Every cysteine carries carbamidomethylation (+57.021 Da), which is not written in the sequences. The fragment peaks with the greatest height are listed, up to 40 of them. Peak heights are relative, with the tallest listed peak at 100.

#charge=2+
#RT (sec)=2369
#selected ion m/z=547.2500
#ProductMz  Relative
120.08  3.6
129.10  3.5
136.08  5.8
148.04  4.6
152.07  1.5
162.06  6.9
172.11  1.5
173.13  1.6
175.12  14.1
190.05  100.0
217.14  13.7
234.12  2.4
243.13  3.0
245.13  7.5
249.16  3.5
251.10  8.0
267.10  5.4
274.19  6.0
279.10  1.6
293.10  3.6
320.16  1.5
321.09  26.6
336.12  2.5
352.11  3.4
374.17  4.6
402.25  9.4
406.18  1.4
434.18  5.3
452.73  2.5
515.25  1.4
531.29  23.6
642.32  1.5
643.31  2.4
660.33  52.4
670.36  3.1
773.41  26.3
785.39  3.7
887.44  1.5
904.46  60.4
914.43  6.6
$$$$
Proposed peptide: [Acetyl]-M[Oxidation]MLEEQVR [90%]
PTMs: acetylation on the N-terminus and oxidation on M1
Molecular formula: C44H76N12O16S2
Calculated mass: 1092.4944 Da
Bond coverage: 7 of 7
Species: Homo sapiens
Precursor neutral mass: 1092.485 Da
Peak labels:
- 175.12: y1
- 274.19: y2
- 402.25: y3
- 531.29: y4
- 660.33: y5
- 773.41: y6
- 904.46: y7
- 452.73: y7++
- 190.05: b1
- 321.09: b2
- 434.18: b3
- 642.32: y5-H2O
- 643.31: y5-NH3
- 162.06: a1
- 293.10: a2
- 406.18: a3
- 515.25: prec-CH4SO++
- 217.14: ML-CO internal
- 243.13: LE internal
- 245.13: ML internal
- 374.17: MLE internal

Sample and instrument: Derived from Homo sapiens. enzyme=trypsin. The technique used to fragment the peptides was HCD.